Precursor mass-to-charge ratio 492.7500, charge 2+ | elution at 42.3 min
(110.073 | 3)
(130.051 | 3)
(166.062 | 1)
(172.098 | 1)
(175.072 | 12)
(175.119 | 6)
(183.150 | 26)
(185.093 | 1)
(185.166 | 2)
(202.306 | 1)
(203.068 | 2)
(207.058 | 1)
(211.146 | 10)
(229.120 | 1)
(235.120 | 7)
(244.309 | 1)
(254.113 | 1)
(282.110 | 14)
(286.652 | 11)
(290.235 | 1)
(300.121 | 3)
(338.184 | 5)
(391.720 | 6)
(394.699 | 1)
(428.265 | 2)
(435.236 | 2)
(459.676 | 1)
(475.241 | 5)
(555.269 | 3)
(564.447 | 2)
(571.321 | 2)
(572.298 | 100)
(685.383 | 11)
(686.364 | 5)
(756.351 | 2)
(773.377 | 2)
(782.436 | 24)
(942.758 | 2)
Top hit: DSPLPHYR
Confidence in the match: confident, 99%
Modifications: none
Bond coverage: 7 of 7
Species: Homo sapiens
Neutral mass: 983.485 Da
Residues whose order the peaks leave open: none
Assigned peaks:
ion	m/z
imm H	110.07
a2	175.07
y1	175.12
internal PL-CO	183.15
internal SP	185.09
b2	203.07
internal PL	211.15
internal PH	235.12
b3-H2O	282.11
y4²⁺	286.65
b3	300.12
y2	338.18
y6²⁺	391.72
y7²⁺	435.24
y3	475.24
y4-NH3	555.27
y4	572.30
y5	685.38
y6	782.44

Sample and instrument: The sample was sourced from Homo sapiens. Fragmented using HCD.